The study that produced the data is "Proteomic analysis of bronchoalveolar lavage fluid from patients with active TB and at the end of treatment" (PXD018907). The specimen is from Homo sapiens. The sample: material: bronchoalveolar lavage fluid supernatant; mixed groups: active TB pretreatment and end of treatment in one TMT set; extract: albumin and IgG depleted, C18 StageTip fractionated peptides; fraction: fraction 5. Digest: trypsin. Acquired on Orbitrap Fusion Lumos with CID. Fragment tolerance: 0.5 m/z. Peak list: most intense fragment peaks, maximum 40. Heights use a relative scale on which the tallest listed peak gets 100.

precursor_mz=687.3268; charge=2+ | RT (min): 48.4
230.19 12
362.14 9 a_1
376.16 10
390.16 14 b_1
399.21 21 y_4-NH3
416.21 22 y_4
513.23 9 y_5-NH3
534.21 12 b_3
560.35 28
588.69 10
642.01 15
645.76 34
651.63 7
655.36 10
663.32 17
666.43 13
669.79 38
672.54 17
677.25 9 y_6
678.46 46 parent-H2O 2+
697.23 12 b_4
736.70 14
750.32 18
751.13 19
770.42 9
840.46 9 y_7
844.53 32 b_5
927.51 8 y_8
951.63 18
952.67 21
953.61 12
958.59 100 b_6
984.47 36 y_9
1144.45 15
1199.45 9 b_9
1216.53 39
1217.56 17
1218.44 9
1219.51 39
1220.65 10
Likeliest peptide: [TMT6plex]-C[Carbamidomethyl]GSYFNPGSR
Confidence: near certain
Modifications: a TMT 6/10/11-plex tag on the N-terminus and carbamidomethylation on C1; Error: -0.5 ppm; Intensity explained: 44%; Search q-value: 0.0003; Residues the ladder does not order: P7-S9